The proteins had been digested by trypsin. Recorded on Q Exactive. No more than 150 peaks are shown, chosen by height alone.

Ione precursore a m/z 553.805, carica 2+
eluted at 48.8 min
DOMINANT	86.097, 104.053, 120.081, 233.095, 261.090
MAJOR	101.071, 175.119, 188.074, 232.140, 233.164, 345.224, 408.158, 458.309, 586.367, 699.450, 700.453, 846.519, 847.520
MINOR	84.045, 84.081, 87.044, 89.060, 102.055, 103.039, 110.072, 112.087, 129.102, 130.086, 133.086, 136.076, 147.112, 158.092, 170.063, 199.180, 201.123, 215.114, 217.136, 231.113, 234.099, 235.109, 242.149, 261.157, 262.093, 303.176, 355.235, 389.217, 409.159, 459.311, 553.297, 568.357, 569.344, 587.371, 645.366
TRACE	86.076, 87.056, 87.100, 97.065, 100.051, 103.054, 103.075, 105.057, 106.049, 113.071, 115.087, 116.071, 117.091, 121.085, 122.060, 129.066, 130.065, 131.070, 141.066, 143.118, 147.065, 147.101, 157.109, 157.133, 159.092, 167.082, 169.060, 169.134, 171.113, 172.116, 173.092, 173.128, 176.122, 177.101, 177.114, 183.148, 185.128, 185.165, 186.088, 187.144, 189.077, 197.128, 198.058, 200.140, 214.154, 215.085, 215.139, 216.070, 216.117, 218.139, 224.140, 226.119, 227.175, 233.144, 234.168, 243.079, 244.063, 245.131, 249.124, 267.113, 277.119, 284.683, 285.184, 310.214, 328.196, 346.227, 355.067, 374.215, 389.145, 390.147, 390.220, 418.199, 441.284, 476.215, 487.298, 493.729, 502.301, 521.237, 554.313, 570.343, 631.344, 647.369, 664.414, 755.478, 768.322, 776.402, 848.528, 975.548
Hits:
  MEFLQLIGR, very strong, 99%
Modified residues: none
Formula: C50H83N13O13S
Calculated mass: 1105.5954 Da
Share of listed intensity explained: 77%
Bond coverage: 7 of 8
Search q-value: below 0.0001
Stretches of unproven order: M1-E2
Matched peaks:
immonium E-H2O	84.045
immonium L/I	86.097
immonium L/I M+1	87.100
immonium Q	101.071
immonium E	102.055
immonium M	104.053
immonium M M+1	105.057
immonium R-NH3	112.087
immonium F	120.081
immonium F M+1	121.085
IG-CO internal	143.118
y1-H2O	157.109
y1-NH3	158.092
IG internal	171.113
y1	175.119
y1 M+1	176.122
LI-CO internal	199.180
LQ-CO internal	214.154
y2-NH3	215.114
y2-NH3 M+1	216.117
LI internal	227.175
y2	232.140
a2	233.095
y2 M+1	233.144
FL-CO internal	233.164
a2 M+1	234.099
FL-CO internal M+1	234.168
LQ internal	242.149
b2-H2O	243.079
EF-CO internal	249.124
b2	261.090
FL internal	261.157
b2 M+1	262.093
EF internal	277.119
y3-NH3	328.196
y3	345.224
y3 M+1	346.227
LQL internal	355.235
FLQ internal	389.217
FLQ internal M+1	390.220
b3	408.158
b3 M+1	409.159
y4-NH3	441.284
y4	458.309
y4 M+1	459.311
FLQL internal	502.301
b4	521.237
y5-NH3	569.344
y5-NH3 M+1	570.343
y5	586.367
y5 M+1	587.371
y6	699.450
y6 M+1	700.453
y7	846.519
y7 M+1	847.520
y7 M+2	848.528